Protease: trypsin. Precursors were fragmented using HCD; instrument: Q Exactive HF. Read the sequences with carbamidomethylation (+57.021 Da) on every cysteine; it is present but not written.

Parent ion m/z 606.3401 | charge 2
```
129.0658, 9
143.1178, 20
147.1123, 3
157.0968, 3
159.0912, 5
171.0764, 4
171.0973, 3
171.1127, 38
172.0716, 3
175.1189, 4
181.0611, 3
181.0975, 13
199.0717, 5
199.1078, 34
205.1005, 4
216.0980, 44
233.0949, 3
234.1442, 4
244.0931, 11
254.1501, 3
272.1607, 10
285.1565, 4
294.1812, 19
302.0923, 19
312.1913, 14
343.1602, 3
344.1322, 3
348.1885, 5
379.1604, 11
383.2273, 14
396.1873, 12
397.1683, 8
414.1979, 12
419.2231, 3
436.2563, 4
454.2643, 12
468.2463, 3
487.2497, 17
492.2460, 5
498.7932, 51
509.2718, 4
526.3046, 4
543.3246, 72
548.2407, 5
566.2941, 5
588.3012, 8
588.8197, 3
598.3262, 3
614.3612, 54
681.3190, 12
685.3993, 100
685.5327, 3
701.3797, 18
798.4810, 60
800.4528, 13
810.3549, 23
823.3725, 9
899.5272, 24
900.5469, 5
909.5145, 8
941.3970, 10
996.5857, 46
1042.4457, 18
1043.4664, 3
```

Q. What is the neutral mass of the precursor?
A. 1210.666 Da; that is (m/z − 1.00728) times 2.

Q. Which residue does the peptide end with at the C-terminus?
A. R, arginine.

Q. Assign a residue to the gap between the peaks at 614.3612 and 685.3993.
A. The observed gap, 71.0381, agrees with the residue mass of alanine (A), 71.0371.

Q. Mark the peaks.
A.
175.1189	y1 +R
543.3246	y5
614.3612	y6 +A
685.3993	y7 +A
798.4810	y8 +L
899.5272	y9 +T
996.5857	y10 +P
498.7932	y10^2+
216.0980	b2 +TN
414.1979	b4 +PT
199.0717	b2-NH3
396.1873	b4-H2O
397.1683	b4-NH3
509.2718	b5-H2O
285.1565	a3
181.0975	int(PT-H2O)
199.1078	int(PT)
254.1501	int(GTI-H2O)
272.1607	int(GTI)
294.1812	int(PTL-H2O)
312.1913	int(PTL)
383.2273	int(PTLA)
454.2643	int(PTLAA)

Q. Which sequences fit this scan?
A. TNPTLAAPGTIR
P(correct): 99%
Close rivals: none
Another precursor seems to contribute: GLNEVITPDQK, 2+, precursor 607.32. Ions: y1 147.1123, b2 171.1127, y4 487.2497, y5 588.3012, y6 701.3797, y7 800.4528